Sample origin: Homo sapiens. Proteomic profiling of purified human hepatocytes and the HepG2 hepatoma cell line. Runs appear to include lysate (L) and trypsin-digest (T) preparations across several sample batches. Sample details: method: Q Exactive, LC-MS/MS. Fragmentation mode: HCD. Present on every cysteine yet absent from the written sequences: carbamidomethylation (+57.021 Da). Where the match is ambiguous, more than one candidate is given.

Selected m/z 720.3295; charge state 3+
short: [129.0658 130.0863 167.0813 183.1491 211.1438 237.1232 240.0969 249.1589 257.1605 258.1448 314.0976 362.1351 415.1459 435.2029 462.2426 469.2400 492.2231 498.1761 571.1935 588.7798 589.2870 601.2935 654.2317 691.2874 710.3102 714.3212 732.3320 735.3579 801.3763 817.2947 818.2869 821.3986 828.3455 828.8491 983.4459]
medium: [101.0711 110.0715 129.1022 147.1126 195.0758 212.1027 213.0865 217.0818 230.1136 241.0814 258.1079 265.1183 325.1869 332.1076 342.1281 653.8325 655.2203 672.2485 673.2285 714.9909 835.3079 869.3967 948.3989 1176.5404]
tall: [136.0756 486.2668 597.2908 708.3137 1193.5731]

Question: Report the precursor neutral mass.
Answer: The neutral mass is 2157.967 Da, from (m/z − 1.00728) × 3.

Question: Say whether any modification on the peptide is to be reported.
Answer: Modifications to report: none.

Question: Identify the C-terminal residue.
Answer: That is lysine (K).

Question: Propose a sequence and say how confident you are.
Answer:
* QETDDTYIPLNHMDPNQK | 0.99

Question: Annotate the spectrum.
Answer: y4 (486.2668), y10^2+ (597.2908), PLNHMD internal (708.3137), y10 (1193.5731), imm. Y (136.0756), a2 (230.1136), TDD internal (332.1076), b7-18 (835.3079), TD internal (217.0818), b2-17 (241.0814), b8-18 (948.3989), y11^2+ (653.8325), b2 (258.1079), PN internal (212.1027), b6-17 (673.2285), y1 (147.1126), y1-18 (129.1022), a1 (101.0711), TY internal (265.1183), PLN internal (325.1869), DP internal (213.0865), y7 (869.3967), b3-17 (342.1281), b10 (1176.5404), imm. H (110.0715), b6-18 (672.2485), b12^2+ (714.3212), y5 (601.2935), y6 (732.3320), y2-17 (258.1448), y4-17 (469.2400), b2-18 (240.0969), b14-17^2+ (828.8491), TDD-18 internal (314.0976), b5-18 (571.1935), y7^2+ (435.2029), y8 (983.4459), y1-17 (130.0863), y10-17^2+ iso1 (589.2870), y10-17^2+ (588.7798), y8^2+ (492.2231), NHMD internal (498.1761), y2-18 (257.1605), IP internal (211.1438), b14-18^2+ (828.3455), IP-28 internal (183.1491), TY-28 internal (237.1232), PLNH internal (462.2426), y12^2+ (735.3579)